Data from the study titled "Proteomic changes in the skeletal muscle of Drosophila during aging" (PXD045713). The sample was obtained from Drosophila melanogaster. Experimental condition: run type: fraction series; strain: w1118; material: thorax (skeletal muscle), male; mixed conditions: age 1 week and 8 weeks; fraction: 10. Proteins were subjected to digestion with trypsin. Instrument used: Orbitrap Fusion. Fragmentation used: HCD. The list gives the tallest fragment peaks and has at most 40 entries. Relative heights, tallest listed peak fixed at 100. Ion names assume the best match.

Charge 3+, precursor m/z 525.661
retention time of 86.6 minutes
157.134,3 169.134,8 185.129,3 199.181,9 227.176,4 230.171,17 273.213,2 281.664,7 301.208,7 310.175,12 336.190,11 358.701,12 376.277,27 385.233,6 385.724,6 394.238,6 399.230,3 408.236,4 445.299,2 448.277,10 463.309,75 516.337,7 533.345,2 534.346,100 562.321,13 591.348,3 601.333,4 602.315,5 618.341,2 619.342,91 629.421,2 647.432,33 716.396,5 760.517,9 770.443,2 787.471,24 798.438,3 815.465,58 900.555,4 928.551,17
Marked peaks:
- int. IA-CO, 157.134
- int. IA, 185.129
- int. LI-CO, 199.181
- int. LI, 227.176
- whole tag, 230.171
- a1, 273.213
- b1, 301.208
- y1, 376.277
- y2-H2O, 445.299
- b2, 448.277
- y2, 463.309
- y3-H2O, 516.337
- y3, 534.346
- b3, 562.321
- a4, 591.348
- b4-H2O, 601.333
- b4-NH3, 602.315
- b4, 619.342
- y4-H2O, 629.421
- y4, 647.432
- b5, 716.396
- y5, 760.517
- a6, 787.471
- b6-NH3, 798.438
- b6, 815.465
- a7, 900.555
- b7, 928.551
Candidates: {"[TMT6plex]-AFNGPVLIASK[TMT6plex]": "very high"}
Mods: a TMT 6/10/11-plex tag on the N-terminus and a TMT 6/10/11-plex tag on K11
Formula: C68[13C]8H125N15[15N]2O18
Theoretical neutral mass: 1573.9598 Da
Share of listed intensity explained: 87%
Observed mass: 1573.961 Da
Stretches of unproven order: none